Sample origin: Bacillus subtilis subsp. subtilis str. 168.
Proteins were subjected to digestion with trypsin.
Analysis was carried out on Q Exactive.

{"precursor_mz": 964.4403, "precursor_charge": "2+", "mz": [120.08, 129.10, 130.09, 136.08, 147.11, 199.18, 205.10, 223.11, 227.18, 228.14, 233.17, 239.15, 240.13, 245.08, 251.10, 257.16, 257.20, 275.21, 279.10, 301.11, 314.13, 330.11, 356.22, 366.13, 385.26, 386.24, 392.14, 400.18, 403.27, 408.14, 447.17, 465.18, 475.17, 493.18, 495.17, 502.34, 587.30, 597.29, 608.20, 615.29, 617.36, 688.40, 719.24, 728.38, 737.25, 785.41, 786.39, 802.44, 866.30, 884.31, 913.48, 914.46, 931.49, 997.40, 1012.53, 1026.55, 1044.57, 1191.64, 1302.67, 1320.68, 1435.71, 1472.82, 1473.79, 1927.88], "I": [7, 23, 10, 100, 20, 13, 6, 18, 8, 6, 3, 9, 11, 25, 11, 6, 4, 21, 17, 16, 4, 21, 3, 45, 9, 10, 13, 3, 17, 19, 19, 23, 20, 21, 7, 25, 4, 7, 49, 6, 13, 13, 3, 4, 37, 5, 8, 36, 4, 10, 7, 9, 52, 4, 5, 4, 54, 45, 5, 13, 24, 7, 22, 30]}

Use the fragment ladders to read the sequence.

In neutral form, the 2+ precursor at m/z 964.4403 has a mass of 1926.866 Da.

Beginning at water plus a proton (19.018), read the y ions from the C-terminus:
y1 147.11: +128.09 = K
y2 275.21: +128.10 = K
y3 403.27: +128.06 = Q
y4 502.34: +99.07 = V
y5 617.36: +115.02 = D
y6 688.40: +71.04 = A
y7 802.44: +114.04 = N
y8 931.49: +129.05 = E
y9 1044.57: +113.08 = L/I
y10 1191.64: +147.07 = F
y11 1320.68: +129.04 = E
y12 1435.71: +115.03 = D
How far from the last y ion to MH+? 492.16 = an unread stretch

b series from the N-terminal end, starting value H+ (1.007):
b? 330.11: +329.10 = an unread stretch
b? 493.18: +163.07 = Y
b? 608.20: +115.02 = D
b? 737.25: +129.05 = E
b? 884.31: +147.06 = F
b? 997.40: +113.09 = L/I

The steps fix [gap 329.10]YDEFLENADVQKK, where a mass stands for residues that they leave open. I and L are not distinguished.

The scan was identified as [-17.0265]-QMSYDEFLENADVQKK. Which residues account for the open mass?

Gap 329.10 -> [-17.0265]-QMS (329.105)
The whole peptide comes to 1926.867 Da, against 1926.866 measured.

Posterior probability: 0.99
Peak assignments:
- 136.08: immonium Y
- 1044.57: y9+
- 931.49: y8+
- 608.20: b5+
- 1191.64: y10+
- 366.13: int. SYD
- 737.25: b6+
- 802.44: y7+
- 1927.88: p+
- 502.34: y4+
- 245.08: int. DE
- 1435.71: y12+
- 129.10: y1-H2O+
- 465.18: a4+
- 493.18: b4+
- 330.11: b3+
- 275.21: y2+
- 147.11: y1+
- 475.17: b4-H2O+
- 408.14: int. YDE
- 223.11: int. SY-CO
- 403.27: y3+
- 279.10: int. YD
- 301.11: int. NAD
- 392.14: int. DEF
- 688.40: y6+
- 1320.68: y11+
- 617.36: y5+
- 251.10: int. SY
- 130.09: y1-NH3+
- 884.31: b7+
- 386.24: y3-NH3+
- 385.26: y3-H2O+
- 914.46: y8-NH3+
- 495.17: int. SYDE
- 913.48: y8-H2O+
- 120.08: immonium F
- 257.16: int. QK
- 228.14: int. VQ
- 785.41: y7-NH3+
- 1302.67: y11-H2O+
- 866.30: b7-H2O+
- 257.20: y2-H2O+
- 997.40: b8+
- 719.24: b6-H2O+
- 400.18: int. NADV